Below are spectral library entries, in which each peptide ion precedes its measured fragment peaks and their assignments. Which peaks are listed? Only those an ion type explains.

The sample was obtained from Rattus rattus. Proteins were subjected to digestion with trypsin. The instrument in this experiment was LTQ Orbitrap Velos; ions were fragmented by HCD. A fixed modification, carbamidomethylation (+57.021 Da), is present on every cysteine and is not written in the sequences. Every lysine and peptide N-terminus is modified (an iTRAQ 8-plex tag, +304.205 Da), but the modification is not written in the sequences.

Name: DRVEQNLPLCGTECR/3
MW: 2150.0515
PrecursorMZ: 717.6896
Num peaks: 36
102.055 9 E immonium
112.087 8 R-NH3 immonium
133.043 14 C(cam) immonium
158.093 12 y1-NH3+
175.119 25 y1+
183.150 28 internal-LP-CO
211.144 10 internal-LP
288.673 11 b2++
301.097 13 internal-CGT-H2O
305.210 6 intact tag
318.123 16 y2-NH3+
319.106 10 internal-CGT
335.150 41 y2+
371.176 7 internal-PLC
402.728 26 b4++
420.237 20 b1+
466.758 42 b5++
515.268 9 b6-NH3++
523.780 100 b6++
559.313 15 b2-NH3+
565.238 5 y4+
580.321 14 b7++
622.262 18 y5+
658.379 13 b3-NH3+
765.271 8 y6-NH3+
776.453 5 a4+
782.294 35 y6+
787.426 10 b4-NH3+
804.452 13 b4+
895.377 21 y7+
932.511 12 b5+
975.409 5 y8-NH3+
992.431 51 y8+
1018.557 13 a6+
1029.531 7 b6-NH3+
1046.552 25 b6+
Confidence: 0.99

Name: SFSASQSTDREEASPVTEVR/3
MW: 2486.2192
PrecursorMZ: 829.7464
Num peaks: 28
112.087 7 R-NH3 immonium
158.092 21 y1-NH3+
175.119 81 y1+
257.161 20 y2-NH3+
274.187 100 y2+
392.242 22 b1+
427.219 6 internal-PVTE
504.277 9 y4+
511.316 7 a2+
539.307 8 b2+
608.332 13 b3-H2O+
626.346 9 b3+
636.831 28 y11++
679.375 6 b4-H2O+
697.378 9 b4+
700.399 22 y6+
766.393 6 b5-H2O+
784.410 5 b5+
787.426 15 y7+
850.903 6 b13++
851.417 5 b13++ isotope
858.468 23 y8+
885.413 6 b14-H2O++
894.418 7 b14++
912.482 5 b6+
987.510 12 y9+
1048.484 5 y19++
1116.557 9 y10+
Confidence: 0.99